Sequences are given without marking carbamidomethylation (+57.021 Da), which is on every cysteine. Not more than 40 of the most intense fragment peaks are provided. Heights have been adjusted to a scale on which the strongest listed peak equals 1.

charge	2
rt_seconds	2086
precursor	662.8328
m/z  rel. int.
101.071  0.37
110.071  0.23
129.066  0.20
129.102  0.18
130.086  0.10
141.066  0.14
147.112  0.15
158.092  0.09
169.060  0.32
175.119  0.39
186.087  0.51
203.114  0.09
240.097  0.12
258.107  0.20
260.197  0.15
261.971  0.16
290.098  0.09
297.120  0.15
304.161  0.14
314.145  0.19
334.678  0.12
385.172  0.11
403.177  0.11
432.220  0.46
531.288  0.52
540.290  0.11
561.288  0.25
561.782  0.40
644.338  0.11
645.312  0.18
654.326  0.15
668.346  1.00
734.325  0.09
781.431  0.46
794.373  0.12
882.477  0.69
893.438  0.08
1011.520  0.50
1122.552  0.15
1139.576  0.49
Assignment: GQQETLHVQER
How sure: confident, 99%
Runners-up: none found
PTMs: none
Calculated monoisotopic mass: 1323.6531 Da
Precursor error: -1.6 ppm
Bonds covered: 9 of 10
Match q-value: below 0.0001
Stretches of unproven order: G1-Q2
Ion assignments:
101.071	imm. Q
110.071	imm. H
158.092	a2+
169.060	b2-NH3+
175.119	y1+
186.087	b2+
240.097	int(QE-H2O)
258.107	int(QE)
297.120	b3-NH3+
304.161	y2+
314.145	b3+
334.678	y5++
432.220	y3+
531.288	y4+
561.288	y9-H2O++
561.782	y9-NH3++
668.346	y5+
781.431	y6+
794.373	b7+
882.477	y7+
893.438	b8+
1011.520	y8+
1122.552	y9-NH3+
1139.576	y9+

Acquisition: organism=Mus musculus. Sample conditions: genotype: wild type. Enzyme used for proteolysis: trypsin. MS instrument: Q Exactive Plus | fragmentation: HCD.